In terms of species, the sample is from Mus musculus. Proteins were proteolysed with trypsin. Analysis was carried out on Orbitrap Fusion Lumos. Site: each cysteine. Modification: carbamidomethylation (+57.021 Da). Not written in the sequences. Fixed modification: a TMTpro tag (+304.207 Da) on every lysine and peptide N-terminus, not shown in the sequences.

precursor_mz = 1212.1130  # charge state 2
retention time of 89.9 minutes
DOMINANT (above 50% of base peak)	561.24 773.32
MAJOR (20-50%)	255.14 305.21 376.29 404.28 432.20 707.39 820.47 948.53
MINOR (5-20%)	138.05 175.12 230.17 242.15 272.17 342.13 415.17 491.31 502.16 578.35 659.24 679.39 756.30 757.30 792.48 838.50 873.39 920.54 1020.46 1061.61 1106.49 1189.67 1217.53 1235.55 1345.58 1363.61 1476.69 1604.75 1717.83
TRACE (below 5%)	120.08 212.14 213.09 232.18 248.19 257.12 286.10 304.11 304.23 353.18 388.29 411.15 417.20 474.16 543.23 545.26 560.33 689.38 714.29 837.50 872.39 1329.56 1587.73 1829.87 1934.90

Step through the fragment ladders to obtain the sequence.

A neutral mass of 2422.211 Da follows from the precursor at m/z 1212.1130 with charge 2+.

y series, reading in from the C-terminus, initial value water plus a proton (19.018):
y1 175.12: +156.10 = R
y2 272.17: +97.05 = P
y3 432.20: +160.03 = C(+57.02)
y4 561.24: +129.04 = E
y6 773.32: +212.08 = a gap, perhaps D + P
y7 872.39: +99.07 = V
y9 1106.49: +234.10 = a gap, perhaps A + Y, or F + S, or H + P
How far from the last y ion to MH+? 1316.73 = a stretch of undetermined residues

The b series goes from the N-terminus, and its starting value is a proton (1.007):
b1 404.28: +403.27 = V with the terminal +304.21
b2 491.31: +87.03 = S
b3 578.35: +87.04 = S
b4 707.39: +129.04 = E
b5 820.47: +113.08 = L/I
b6 948.53: +128.06 = Q
b7 1061.61: +113.08 = L/I
b8 1189.67: +128.06 = Q

Joining the ladders at b 1189.67 and y 1106.49: 128.07 = Q

Result: VSSELQLQQ[gap 234.10]V[gap 212.08]ECPR, incomplete where a mass is shown. Each L may be isoleucine.

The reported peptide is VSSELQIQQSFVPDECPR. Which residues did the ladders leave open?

234.10 Da is SF, whose residues add up to 234.100.
212.08 Da is PD, whose residues add up to 212.080.
Peptide mass: 2422.212 Da (calculated).

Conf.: 0.99
Ions assigned: immonium F 120.08 | y1 175.12 | internal PD 213.09 | internal LQ 242.15 | y2-17 255.14 | internal QQ 257.12 | y2 272.17 | internal SSE-18 286.10 | internal SSE 304.11 | tag ion 305.21 | internal PDE 342.13 | a1 376.29 | b1 404.28 | y3-17 415.17 | internal SSEL 417.20 | y3 432.20 | b2 491.31 | internal PDEC 502.16 | y4-18 543.23 | b3-18 560.33 | y4 561.24 | b3 578.35 | y5-17 659.24 | a4 679.39 | b4-18 689.38 | b4 707.39 | y6-17 756.30 | y6 773.32 | a5 792.48 | b5 820.47 | y7 872.39 | a6 920.54 | b6 948.53 | b7 1061.61 | y9 1106.49 | b8 1189.67 | y10-17 1217.53 | y11-17 1345.58